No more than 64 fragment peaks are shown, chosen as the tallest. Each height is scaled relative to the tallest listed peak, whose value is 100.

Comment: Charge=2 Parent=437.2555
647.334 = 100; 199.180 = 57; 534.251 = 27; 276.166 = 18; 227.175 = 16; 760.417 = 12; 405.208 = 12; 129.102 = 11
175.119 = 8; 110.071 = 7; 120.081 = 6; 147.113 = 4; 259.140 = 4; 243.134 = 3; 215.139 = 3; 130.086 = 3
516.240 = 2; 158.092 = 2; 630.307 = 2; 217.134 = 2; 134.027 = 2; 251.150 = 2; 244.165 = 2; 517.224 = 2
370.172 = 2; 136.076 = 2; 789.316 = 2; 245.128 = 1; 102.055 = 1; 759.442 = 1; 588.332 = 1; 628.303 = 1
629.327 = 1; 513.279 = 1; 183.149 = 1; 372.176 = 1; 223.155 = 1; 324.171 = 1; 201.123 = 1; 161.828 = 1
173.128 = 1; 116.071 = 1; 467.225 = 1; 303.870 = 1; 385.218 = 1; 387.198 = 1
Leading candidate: LIIEETR, 99%
PTMs: none
Elemental formula: C38H68N10O13
Calculated monoisotopic mass: 872.4967 Da
Precursor error: -0.3 ppm
Bond coverage: 6 of 6
Organism: Homo sapiens
Fragment annotation: 647.334 (y5) | 199.180 (a2) | 534.251 (y4) | 276.166 (y2) | 227.175 (b2) | 760.417 (y6) | 405.208 (y3) | 175.119 (y1) | 259.140 (y2-NH3) | 243.134 (int. IE) | 215.139 (int. IE-CO) | 516.240 (y4-H2O) | 158.092 (y1-NH3) | 630.307 (y5-NH3) | 517.224 (y4-NH3) | 102.055 (imm(E)) | 629.327 (y5-H2O) | 372.176 (int. IEE) | 324.171 (y5++) | 387.198 (y3-H2O)

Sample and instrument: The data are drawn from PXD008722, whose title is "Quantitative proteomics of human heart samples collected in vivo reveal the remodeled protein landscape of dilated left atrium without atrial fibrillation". Sample source (organism): Homo sapiens. Sample details: material: right atrium biopsy; clinical group: mitral valve regurgitation; fraction: 8. Digestion: trypsin. MS2 spectra: HCD, acquired on Q Exactive.